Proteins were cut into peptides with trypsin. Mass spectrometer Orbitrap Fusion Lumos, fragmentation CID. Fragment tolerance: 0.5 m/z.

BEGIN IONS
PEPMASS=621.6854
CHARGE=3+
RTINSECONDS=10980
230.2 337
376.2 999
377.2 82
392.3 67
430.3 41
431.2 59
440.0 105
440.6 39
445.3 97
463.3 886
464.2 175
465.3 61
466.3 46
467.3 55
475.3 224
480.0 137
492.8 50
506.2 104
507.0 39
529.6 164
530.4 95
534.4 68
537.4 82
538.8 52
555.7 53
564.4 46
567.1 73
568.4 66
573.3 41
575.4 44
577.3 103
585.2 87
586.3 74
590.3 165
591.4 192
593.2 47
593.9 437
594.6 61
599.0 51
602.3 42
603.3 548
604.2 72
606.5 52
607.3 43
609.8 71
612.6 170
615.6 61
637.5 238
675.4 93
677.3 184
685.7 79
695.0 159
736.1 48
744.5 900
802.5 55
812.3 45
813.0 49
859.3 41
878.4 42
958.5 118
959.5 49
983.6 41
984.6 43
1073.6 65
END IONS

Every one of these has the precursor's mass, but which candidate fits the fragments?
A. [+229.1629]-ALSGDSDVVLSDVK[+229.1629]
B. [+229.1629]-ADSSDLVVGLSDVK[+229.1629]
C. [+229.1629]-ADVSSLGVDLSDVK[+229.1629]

C
Totals of matched b and y ions: 6 for A, 6 for B and 9 for C.

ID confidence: high, 99%
Fragment matches: y1 at 376.2, y2 at 475.3, y3 at 590.3, y4 at 677.3, b4 at 602.3, b6 at 802.5, b7++ at 430.3, b8 at 958.5, b8++ at 480.0, b9 at 1073.6, b9++ at 537.4, b10++ at 593.9, b11++ at 637.5, b12++ at 695.0, b13++ at 744.5, y3-NH3 at 573.3, y1 isotope at 377.2, b8 isotope at 959.5